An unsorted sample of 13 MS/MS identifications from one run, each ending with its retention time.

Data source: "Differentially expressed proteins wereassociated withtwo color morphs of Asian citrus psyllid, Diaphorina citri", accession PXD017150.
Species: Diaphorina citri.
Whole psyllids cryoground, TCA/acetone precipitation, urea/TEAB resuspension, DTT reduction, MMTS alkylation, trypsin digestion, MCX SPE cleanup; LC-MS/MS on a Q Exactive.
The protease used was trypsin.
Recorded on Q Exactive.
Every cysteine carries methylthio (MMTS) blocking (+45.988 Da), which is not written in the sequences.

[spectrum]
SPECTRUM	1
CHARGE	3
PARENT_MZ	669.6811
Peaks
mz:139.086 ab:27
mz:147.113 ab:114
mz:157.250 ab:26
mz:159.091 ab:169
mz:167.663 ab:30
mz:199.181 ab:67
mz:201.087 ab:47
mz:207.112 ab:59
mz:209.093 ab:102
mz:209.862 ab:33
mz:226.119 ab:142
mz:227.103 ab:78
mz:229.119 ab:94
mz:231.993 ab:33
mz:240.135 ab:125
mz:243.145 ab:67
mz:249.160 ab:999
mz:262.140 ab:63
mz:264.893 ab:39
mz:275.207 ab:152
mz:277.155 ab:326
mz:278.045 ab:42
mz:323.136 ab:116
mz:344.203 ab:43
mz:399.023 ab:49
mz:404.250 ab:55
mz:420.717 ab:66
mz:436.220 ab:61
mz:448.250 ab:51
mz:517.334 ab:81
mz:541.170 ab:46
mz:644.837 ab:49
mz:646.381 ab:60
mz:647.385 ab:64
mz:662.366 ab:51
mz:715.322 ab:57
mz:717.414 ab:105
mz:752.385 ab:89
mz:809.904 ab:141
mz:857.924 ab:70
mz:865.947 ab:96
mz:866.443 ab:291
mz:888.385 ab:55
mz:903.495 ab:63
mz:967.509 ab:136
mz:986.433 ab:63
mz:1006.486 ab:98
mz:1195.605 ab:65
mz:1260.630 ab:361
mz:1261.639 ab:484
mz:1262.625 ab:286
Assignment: YLIDNKPEMWAELEKK
Reliability: 0.99
Alternative assignments: none found
Ion assignments: 147.11 = y1 | 159.09 = immonium W | 201.09 = int(AE) | 209.09 = int(PE-H2O) | 227.10 = int(PE) | 229.12 = int(ID) | 243.15 = int(NK) | 249.16 = a2 | 275.21 = y2 | 277.16 = b2 | 404.25 = y3 | 517.33 = y4 | 646.38 = y5 | 717.41 = y6 | 865.95 = y14^2+ | 903.50 = y7 | 1260.63 = y10 | 1261.64 = y10 iso1
RT: 47.3 min

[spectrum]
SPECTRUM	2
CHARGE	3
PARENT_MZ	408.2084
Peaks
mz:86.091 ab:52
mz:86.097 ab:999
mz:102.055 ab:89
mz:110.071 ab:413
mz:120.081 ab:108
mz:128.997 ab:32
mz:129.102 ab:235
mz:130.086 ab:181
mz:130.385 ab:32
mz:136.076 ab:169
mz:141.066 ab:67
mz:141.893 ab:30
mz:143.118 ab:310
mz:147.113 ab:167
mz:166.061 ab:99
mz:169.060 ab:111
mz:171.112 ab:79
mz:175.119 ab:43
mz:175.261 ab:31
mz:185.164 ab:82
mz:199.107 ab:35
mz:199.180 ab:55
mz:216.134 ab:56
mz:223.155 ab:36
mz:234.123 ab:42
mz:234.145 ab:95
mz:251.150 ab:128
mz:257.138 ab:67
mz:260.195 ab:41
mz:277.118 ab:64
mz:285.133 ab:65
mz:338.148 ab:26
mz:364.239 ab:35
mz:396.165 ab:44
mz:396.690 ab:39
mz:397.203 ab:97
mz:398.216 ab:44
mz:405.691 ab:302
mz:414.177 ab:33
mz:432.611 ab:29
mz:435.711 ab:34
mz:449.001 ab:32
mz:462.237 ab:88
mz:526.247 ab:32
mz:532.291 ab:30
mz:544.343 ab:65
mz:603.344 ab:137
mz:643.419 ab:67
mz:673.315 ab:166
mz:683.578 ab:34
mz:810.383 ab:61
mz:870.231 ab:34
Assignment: EGLIHFEYSK
Reliability: 0.99
Alternative assignments: none found
Ion assignments: 86.10 = immonium L/I | 102.06 = a1 | 110.07 = immonium H | 120.08 = immonium F | 129.10 = y1-H2O | 130.09 = y1-NH3 | 136.08 = immonium Y | 143.12 = int(GL-CO) | 147.11 = y1 | 169.06 = b2-H2O | 171.11 = int(GL) | 199.11 = y3^2+ | 216.13 = y2-H2O | 223.16 = int(IH-CO) | 234.15 = y2 | 251.15 = int(IH) | 257.14 = int(HF-CO) | 277.12 = int(FE) | 285.13 = int(HF) | 396.17 = int(HFE-H2O) | 396.69 = y6-H2O^2+ | 397.20 = y3 | 398.22 = int(IHF) | 405.69 = y6^2+ | 414.18 = int(HFE) | 462.24 = y7^2+ | 526.25 = y4 | 532.29 = b5-H2O | 673.32 = y5 | 810.38 = y6
RT: 36.4 min

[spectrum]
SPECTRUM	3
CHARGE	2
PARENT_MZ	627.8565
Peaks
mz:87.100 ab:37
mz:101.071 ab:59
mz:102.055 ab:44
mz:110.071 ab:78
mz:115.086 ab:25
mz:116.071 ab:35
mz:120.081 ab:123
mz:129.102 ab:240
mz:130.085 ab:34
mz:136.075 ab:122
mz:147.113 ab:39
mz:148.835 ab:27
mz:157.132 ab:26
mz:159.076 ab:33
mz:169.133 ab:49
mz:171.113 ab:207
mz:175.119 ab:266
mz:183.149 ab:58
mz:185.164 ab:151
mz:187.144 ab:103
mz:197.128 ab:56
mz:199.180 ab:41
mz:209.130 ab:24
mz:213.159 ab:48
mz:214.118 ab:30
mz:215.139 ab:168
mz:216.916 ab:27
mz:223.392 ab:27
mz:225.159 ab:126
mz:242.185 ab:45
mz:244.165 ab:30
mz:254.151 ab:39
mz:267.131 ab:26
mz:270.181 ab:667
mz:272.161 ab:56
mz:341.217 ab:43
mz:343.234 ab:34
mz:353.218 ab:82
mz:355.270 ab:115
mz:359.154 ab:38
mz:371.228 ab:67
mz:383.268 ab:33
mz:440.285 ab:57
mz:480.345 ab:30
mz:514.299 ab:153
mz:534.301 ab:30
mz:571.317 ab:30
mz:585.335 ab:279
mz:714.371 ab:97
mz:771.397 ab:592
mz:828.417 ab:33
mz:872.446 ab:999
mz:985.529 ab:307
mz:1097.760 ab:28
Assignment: LGVITGEAPIER
Reliability: 0.99
Alternative assignments: none found
Ion assignments: 102.06 = immonium E | 159.08 = int(TG) | 171.11 = b2 | 175.12 = y1 | 185.16 = int(VI-CO) | 187.14 = int(IT-CO) | 197.13 = int(IT-H2O) | 213.16 = int(VI) | 215.14 = int(IT) | 242.19 = a3 | 254.15 = int(ITG-H2O) | 270.18 = b3 | 272.16 = int(ITG) | 355.27 = a4 | 359.15 = int(TGEA) | 371.23 = int(GVIT) | 383.27 = b4 | 514.30 = y4 | 571.32 = y11^2+ | 585.34 = y5 | 714.37 = y6 | 771.40 = y7 | 872.45 = y8 | 985.53 = y9
RT: 36.9 min

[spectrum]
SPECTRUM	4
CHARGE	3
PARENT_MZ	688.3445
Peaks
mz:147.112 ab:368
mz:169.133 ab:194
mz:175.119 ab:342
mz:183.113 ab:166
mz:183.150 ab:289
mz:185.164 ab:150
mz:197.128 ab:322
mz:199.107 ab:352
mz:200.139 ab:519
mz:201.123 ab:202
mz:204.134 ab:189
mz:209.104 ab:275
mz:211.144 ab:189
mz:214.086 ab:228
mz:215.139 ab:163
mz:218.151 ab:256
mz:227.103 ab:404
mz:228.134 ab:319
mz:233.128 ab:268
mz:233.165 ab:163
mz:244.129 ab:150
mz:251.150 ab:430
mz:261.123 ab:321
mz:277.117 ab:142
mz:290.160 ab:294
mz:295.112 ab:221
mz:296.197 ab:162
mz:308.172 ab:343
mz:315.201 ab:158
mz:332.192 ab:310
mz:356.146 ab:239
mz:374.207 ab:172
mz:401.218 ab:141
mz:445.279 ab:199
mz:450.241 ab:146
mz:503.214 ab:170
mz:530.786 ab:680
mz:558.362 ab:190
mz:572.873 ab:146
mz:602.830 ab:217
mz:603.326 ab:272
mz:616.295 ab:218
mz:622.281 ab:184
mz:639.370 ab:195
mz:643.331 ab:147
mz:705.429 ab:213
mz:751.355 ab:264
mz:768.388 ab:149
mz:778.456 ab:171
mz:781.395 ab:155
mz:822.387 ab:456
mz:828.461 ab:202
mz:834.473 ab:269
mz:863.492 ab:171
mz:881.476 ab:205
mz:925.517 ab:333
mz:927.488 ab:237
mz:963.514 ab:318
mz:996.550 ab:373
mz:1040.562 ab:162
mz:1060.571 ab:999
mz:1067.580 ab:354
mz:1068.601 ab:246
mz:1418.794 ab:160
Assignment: FM[Oxidation]TPYIAYPEEFLINAK
Reliability: 0.99
Alternative assignments: none found
Ion assignments: 147.11 = y1 | 200.14 = y2-H2O | 201.12 = y2-NH3 | 218.15 = y2 | 295.11 = b2 | 332.19 = y3 | 356.15 = int(PEE) | 374.21 = int(PYI) | 445.28 = y4 | 503.21 = int(PEEF) | 530.79 = y9^2+ | 558.36 = y5 | 616.30 = int(PEEFL) | 705.43 = y6 | 751.36 = b6-H2O | 822.39 = b7-H2O | 834.47 = y7 | 963.51 = y8 | 1060.57 = y9
RT: 73.6 min

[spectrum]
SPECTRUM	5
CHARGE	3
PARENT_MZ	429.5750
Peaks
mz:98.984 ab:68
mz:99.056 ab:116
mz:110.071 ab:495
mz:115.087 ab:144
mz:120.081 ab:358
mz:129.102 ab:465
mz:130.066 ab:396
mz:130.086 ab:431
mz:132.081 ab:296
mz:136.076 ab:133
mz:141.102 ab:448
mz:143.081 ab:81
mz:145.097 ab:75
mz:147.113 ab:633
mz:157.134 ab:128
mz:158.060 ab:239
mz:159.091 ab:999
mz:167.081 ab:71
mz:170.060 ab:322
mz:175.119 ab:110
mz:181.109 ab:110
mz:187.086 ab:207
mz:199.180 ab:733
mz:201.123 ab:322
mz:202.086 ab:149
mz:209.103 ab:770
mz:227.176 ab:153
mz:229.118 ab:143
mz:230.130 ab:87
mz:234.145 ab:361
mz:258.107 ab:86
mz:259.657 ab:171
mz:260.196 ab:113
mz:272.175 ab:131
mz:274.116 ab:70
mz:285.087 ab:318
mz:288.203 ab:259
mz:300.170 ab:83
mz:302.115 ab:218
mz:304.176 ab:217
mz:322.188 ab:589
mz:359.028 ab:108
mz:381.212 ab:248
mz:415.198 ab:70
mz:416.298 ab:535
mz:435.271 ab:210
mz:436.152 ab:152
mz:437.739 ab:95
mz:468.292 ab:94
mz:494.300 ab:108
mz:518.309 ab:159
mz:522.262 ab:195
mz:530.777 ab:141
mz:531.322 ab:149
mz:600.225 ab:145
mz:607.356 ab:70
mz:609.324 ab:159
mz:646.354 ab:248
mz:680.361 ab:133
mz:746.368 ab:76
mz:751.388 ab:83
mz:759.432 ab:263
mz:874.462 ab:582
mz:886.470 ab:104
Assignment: HAIITAADLFSK
Reliability: 0.99
Alternative assignments: none found
Ion assignments: 110.07 = immonium H | 120.08 = immonium F | 129.10 = y1-H2O | 130.09 = y1-NH3 | 147.11 = y1 | 181.11 = a2 | 209.10 = b2 | 234.15 = y2 | 258.11 = int(AAD) | 259.66 = b5-H2O^2+ | 322.19 = b3 | 381.21 = y3 | 435.27 = b4 | 494.30 = y4 | 518.31 = b5-H2O | 607.36 = b6 | 609.32 = y5 | 680.36 = y6
RT: 49.3 min

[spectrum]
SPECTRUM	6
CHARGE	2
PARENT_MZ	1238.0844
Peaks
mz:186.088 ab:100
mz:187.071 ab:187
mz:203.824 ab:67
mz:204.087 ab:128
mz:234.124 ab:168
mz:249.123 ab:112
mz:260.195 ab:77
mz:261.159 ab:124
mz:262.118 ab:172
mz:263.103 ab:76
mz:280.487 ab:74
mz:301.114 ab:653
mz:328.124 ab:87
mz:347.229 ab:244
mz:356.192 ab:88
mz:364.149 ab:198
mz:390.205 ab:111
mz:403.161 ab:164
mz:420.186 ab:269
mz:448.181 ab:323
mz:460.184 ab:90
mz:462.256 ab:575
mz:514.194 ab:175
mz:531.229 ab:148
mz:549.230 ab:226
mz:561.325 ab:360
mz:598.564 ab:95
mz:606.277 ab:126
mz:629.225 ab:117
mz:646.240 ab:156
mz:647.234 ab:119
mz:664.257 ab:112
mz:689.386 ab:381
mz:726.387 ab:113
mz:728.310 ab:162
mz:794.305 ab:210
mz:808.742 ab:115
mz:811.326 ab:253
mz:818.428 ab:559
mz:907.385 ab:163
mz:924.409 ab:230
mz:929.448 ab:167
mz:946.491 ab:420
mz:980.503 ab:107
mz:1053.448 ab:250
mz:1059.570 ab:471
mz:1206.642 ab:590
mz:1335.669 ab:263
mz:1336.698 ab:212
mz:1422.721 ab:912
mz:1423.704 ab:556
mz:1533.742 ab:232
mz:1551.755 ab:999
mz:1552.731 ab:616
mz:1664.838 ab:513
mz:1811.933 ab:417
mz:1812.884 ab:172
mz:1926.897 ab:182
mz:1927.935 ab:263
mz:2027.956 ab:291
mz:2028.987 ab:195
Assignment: DANFTDFLESEFLQEQVDSIK
Reliability: 0.99
Alternative assignments: none found
Ion assignments: 186.09 = int(AN) | 187.07 = b2 | 234.12 = int(NF-CO) | 249.12 = int(FT) | 260.20 = y2 | 261.16 = int(FL) | 262.12 = int(NF) | 263.10 = int(DF) | 301.11 = b3 | 347.23 = y3 | 364.15 = int(FTD) | 390.21 = int(FLE) | 420.19 = a4 | 448.18 = b4 | 462.26 = y4 | 531.23 = b5-H2O | 549.23 = b5 | 561.33 = y5 | 646.24 = b6-H2O | 647.23 = b6-NH3 | 664.26 = b6 | 689.39 = y6 | 794.31 = b7-NH3 | 811.33 = b7 | 818.43 = y7 | 907.39 = b8-NH3 | 924.41 = b8 | 929.45 = y8-NH3 | 946.49 = y8 | 1053.45 = b9 | 1059.57 = y9 | 1206.64 = y10 | 1335.67 = y11 | 1422.72 = y12 | 1533.74 = y13-H2O | 1551.76 = y13 | 1664.84 = y14 | 1811.93 = y15 | 2027.96 = y17
RT: 88.5 min

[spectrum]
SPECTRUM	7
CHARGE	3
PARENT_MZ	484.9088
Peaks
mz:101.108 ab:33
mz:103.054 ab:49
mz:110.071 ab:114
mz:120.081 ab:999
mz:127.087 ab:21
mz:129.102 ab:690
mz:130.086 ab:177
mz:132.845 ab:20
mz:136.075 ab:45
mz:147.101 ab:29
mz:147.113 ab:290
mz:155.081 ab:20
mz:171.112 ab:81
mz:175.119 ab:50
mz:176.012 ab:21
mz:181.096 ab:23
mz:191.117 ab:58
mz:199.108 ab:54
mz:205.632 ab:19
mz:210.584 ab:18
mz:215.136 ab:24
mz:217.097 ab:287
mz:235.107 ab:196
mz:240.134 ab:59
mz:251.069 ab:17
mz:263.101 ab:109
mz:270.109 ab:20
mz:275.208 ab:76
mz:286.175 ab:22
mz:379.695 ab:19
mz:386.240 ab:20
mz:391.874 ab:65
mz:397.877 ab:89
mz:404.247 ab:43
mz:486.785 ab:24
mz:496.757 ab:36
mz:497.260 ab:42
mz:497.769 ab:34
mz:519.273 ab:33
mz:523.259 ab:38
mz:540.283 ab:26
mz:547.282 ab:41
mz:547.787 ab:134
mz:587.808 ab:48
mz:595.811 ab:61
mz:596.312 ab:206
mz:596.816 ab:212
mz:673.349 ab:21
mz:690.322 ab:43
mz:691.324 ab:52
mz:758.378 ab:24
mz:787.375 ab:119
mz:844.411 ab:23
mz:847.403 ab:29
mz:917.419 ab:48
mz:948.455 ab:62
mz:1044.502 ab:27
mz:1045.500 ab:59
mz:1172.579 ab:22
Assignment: FDPTYRPGDEKK
Reliability: 0.99
Alternative assignments: none found
Ion assignments: 101.11 = immonium K | 120.08 = immonium F | 127.09 = int(PG-CO) | 129.10 = y1-H2O | 130.09 = y1-NH3 | 136.08 = immonium Y | 147.11 = y1 | 155.08 = int(PG) | 171.11 = int(PT-CO) | 181.10 = int(PT-H2O) | 199.11 = int(PT) | 235.11 = a2 | 263.10 = b2 | 270.11 = int(PGD) | 275.21 = y2 | 386.24 = y3-H2O | 404.25 = y3 | 496.76 = y8^2+ | 497.26 = y8^2+ iso1 | 519.27 = y4 | 547.28 = y9^2+ | 595.81 = y10^2+ | 673.35 = y6 | 917.42 = b8-NH3
RT: 15.5 min

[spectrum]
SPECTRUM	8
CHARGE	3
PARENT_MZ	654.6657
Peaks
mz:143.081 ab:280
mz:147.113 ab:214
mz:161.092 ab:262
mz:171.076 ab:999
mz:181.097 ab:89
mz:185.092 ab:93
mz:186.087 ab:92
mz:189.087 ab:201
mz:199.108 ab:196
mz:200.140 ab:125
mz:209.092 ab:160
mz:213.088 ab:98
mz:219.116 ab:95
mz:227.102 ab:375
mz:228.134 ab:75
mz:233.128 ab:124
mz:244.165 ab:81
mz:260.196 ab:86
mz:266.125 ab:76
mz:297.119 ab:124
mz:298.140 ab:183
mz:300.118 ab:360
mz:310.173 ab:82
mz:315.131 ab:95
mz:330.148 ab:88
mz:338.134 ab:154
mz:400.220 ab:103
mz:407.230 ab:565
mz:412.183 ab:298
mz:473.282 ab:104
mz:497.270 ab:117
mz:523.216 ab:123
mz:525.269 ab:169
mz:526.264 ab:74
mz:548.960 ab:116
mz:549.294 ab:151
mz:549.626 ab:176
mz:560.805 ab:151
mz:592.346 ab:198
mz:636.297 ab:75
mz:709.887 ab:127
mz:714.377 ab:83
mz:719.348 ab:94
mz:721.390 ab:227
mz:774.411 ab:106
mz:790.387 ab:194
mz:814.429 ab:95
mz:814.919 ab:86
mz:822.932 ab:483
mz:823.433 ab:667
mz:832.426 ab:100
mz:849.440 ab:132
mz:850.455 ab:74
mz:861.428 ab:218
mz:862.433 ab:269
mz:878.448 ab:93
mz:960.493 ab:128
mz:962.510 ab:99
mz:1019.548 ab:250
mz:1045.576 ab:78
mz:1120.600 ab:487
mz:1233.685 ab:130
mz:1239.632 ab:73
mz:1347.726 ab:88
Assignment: STEPEANITGLQEGKPYK
Reliability: 0.99
Alternative assignments: none found
Ion assignments: 147.11 = y1 | 161.09 = a2 | 171.08 = b2-H2O | 186.09 = int(AN) | 189.09 = b2 | 199.11 = int(EP-CO) | 200.14 = int(NI-CO) | 209.09 = int(EP-H2O) | 227.10 = int(EP) | 228.13 = int(NI) | 297.12 = int(EAN-H2O) | 298.14 = int(PEA) | 300.12 = b3-H2O | 310.17 = y2 | 315.13 = int(EAN) | 400.22 = int(ANIT) | 407.23 = y3 | 412.18 = int(PEAN) | 525.27 = int(PEANI) | 548.96 = y15^3+ | 549.29 = y15^3+ iso1 | 549.63 = y15^3+ iso2 | 560.81 = y10^2+ | 592.35 = y5 | 709.89 = y13^2+ | 721.39 = y6 | 774.41 = y14^2+ | 814.43 = y15-NH3^2+ | 822.93 = y15^2+ | 823.43 = y15^2+ iso1 | 832.43 = y7-NH3 | 849.44 = y7 | 878.45 = y16-H2O^2+ | 1019.55 = y9 | 1120.60 = y10 | 1233.69 = y11 | 1347.73 = y12
RT: 30.4 min

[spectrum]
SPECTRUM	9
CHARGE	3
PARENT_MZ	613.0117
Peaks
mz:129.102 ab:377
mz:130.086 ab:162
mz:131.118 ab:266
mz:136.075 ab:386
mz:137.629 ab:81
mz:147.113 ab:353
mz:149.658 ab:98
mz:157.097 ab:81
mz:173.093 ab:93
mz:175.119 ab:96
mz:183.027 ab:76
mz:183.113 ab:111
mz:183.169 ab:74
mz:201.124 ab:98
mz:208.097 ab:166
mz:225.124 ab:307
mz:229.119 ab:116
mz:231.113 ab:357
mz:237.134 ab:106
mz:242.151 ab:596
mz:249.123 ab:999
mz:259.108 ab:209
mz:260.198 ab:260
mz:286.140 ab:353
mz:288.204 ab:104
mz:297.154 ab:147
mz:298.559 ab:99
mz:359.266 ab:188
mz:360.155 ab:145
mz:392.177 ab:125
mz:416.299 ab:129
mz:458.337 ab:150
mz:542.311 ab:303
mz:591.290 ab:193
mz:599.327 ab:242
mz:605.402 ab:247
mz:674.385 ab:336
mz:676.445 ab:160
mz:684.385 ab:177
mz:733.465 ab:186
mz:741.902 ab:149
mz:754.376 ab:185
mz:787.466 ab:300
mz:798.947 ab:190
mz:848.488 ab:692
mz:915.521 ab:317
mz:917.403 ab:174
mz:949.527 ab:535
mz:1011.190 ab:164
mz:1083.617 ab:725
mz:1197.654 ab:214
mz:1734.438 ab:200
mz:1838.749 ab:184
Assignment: IQLDGLNPAQLEELRK
Reliability: 0.99
Alternative assignments: none found
Ion assignments: 129.10 = y1-H2O | 130.09 = y1-NH3 | 147.11 = y1 | 225.12 = b2-NH3 | 242.15 = b2 | 286.14 = int(LDG) | 297.15 = int(PAQ) | 416.30 = y3 | 542.31 = y9^2+ | 599.33 = y10^2+ | 674.39 = y5 | 684.39 = y12^2+ | 741.90 = y13^2+ | 787.47 = y6 | 915.52 = y7 | 1083.62 = y9 | 1197.65 = y10
RT: 52.7 min

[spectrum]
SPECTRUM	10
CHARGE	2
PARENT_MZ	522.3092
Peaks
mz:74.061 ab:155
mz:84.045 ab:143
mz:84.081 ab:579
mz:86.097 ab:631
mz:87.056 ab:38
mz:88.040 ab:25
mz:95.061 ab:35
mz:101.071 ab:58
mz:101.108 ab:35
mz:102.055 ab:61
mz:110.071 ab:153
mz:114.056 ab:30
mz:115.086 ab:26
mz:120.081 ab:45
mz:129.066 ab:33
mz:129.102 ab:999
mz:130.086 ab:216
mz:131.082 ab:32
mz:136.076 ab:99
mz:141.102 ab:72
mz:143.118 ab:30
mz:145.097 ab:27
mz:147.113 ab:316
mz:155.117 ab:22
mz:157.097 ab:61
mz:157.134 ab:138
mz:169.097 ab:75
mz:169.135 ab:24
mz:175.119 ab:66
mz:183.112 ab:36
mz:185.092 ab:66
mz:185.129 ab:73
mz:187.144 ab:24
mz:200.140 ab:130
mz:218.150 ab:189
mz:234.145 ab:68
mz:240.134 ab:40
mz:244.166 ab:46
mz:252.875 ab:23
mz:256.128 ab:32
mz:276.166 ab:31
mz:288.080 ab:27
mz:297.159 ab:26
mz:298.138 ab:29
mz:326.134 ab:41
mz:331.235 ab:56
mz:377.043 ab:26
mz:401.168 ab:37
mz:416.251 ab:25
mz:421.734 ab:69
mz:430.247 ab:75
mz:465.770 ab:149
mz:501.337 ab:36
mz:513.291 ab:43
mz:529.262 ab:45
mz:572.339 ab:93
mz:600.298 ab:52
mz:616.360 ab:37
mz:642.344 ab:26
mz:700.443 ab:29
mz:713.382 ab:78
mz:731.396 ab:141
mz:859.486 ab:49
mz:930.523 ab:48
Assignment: LAKDDGIIAK
Reliability: 0.99
Alternative assignments: none found
Ion assignments: 84.08 = immonium K-NH3 | 86.10 = immonium L/I | 88.04 = immonium D | 101.11 = immonium K | 129.10 = y1-H2O | 130.09 = y1-NH3 | 147.11 = y1 | 157.13 = a2 | 185.13 = b2 | 200.14 = y2-H2O | 218.15 = y2 | 288.08 = int(DDG) | 331.24 = y3 | 401.17 = int(DDGI) | 421.73 = y8-NH3^2+ | 430.25 = y8^2+ | 465.77 = y9^2+ | 501.34 = y5 | 600.30 = b6 | 616.36 = y6 | 713.38 = b7 | 731.40 = y7 | 859.49 = y8 | 930.52 = y9
RT: 14.2 min

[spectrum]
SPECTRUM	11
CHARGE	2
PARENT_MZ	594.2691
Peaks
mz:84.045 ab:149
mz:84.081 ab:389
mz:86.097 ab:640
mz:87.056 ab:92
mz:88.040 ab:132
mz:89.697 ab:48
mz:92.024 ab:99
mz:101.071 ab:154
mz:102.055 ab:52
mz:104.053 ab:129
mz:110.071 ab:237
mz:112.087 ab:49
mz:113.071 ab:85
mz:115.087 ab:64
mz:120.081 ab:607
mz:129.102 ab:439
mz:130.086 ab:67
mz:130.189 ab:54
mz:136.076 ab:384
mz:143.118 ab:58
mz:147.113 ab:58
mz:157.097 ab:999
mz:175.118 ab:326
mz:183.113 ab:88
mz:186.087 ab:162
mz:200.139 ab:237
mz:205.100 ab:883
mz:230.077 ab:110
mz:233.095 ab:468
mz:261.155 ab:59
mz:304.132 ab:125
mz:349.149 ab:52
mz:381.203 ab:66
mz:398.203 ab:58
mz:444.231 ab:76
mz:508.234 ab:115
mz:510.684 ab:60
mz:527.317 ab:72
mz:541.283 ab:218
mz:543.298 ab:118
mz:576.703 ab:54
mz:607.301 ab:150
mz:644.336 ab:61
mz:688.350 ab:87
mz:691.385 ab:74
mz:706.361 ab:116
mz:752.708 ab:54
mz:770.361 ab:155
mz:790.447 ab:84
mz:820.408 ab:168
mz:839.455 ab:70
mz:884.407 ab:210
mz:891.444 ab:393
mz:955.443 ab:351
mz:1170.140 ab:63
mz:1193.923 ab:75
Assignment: TMANYVM[Oxidation]WR
Reliability: 0.98
Alternative assignments: none found
Ion assignments: 87.06 = immonium N | 104.05 = immonium M | 112.09 = immonium R-NH3 | 136.08 = immonium Y | 175.12 = y1 | 205.10 = a2 | 233.10 = b2 | 304.13 = b3 | 349.15 = int(ANY) | 444.23 = y3-CH4SO | 508.23 = y3 | 607.30 = y4 | 706.36 = y5-CH4SO | 770.36 = y5 | 820.41 = y6-CH4SO | 884.41 = y6 | 891.44 = y7-CH4SO | 955.44 = y7
RT: 39.4 min

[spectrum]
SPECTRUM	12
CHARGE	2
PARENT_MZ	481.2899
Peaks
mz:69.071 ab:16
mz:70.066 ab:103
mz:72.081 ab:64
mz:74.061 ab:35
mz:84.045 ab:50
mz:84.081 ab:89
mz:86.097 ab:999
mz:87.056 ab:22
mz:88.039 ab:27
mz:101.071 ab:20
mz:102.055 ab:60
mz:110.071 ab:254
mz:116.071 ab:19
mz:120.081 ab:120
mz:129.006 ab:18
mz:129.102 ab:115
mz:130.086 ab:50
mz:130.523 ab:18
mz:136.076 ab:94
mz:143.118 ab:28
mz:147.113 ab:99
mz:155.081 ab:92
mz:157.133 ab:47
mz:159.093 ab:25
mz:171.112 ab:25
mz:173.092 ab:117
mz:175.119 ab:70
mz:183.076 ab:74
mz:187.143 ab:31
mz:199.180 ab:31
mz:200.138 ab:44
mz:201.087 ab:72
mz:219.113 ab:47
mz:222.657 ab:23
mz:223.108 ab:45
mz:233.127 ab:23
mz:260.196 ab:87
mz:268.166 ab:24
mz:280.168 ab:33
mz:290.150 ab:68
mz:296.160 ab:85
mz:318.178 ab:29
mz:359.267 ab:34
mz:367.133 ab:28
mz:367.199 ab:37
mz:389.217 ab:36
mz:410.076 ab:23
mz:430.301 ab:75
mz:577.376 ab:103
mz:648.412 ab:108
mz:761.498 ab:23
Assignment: EALAFAVLK
Reliability: 0.99
Alternative assignments: none found
Ion assignments: 72.08 = immonium V | 84.05 = immonium E-H2O | 84.08 = immonium K-NH3 | 86.10 = immonium L/I | 102.06 = a1 | 120.08 = immonium F | 129.10 = y1-H2O | 130.09 = y1-NH3 | 143.12 = int(AV-CO) | 147.11 = y1 | 171.11 = int(AV) | 173.09 = a2 | 183.08 = b2-H2O | 201.09 = b2 | 219.11 = int(AF) | 260.20 = y2 | 290.15 = int(AFA) | 296.16 = b3-H2O | 359.27 = y3 | 367.20 = b4-H2O | 389.22 = int(AFAV) | 430.30 = y4 | 577.38 = y5 | 648.41 = y6 | 761.50 = y7
RT: 49.4 min

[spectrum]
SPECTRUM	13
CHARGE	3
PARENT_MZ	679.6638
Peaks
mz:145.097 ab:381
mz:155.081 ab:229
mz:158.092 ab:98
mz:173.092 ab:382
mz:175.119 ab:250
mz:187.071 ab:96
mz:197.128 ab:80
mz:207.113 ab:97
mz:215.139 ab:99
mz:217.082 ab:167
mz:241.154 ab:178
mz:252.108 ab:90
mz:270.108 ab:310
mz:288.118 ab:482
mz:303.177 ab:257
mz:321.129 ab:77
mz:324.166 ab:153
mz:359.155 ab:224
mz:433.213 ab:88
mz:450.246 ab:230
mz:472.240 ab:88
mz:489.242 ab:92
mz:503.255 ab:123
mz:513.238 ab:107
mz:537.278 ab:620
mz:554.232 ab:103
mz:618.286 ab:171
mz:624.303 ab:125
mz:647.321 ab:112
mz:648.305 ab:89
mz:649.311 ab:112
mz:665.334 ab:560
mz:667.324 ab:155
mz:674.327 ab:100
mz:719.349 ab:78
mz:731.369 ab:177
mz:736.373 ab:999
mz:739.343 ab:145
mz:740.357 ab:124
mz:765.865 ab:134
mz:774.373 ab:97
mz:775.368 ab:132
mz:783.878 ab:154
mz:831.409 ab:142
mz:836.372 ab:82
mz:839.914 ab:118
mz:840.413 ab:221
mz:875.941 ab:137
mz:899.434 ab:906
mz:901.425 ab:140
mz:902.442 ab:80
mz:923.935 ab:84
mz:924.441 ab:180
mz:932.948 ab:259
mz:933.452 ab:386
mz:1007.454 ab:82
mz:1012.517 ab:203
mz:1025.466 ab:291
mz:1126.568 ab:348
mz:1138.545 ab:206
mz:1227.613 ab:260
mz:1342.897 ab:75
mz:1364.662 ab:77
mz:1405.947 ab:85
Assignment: ATDALSNHTNIYAQSFGAR
Reliability: 0.99
Alternative assignments: none found
Ion assignments: 145.10 = a2 | 155.08 = b2-H2O | 158.09 = y1-NH3 | 173.09 = b2 | 175.12 = y1 | 187.07 = int(DA) | 217.08 = int(TD) | 252.11 = int(NH) | 270.11 = b3-H2O | 288.12 = b3 | 303.18 = y3 | 324.17 = y6-H2O^2+ | 359.16 = b4 | 433.21 = y4-NH3 | 450.25 = y4 | 472.24 = b5 | 513.24 = b10^2+ | 537.28 = y5 | 647.32 = y6-H2O | 648.31 = y6-NH3 | 665.33 = y6 | 674.33 = y12-NH3^2+ | 719.35 = y7-NH3 | 736.37 = y7 | 774.37 = y14-H2O^2+ | 831.41 = y15-NH3^2+ | 839.91 = y15^2+ | 840.41 = y15^2+ iso1 | 899.43 = y8 | 923.94 = y17-H2O^2+ | 924.44 = y17-NH3^2+ | 932.95 = y17^2+ | 933.45 = y17^2+ iso1 | 1007.45 = b10-H2O | 1012.52 = y9 | 1025.47 = b10 | 1126.57 = y10 | 1138.55 = b11 | 1227.61 = y11 | 1364.66 = y12
RT: 37.2 min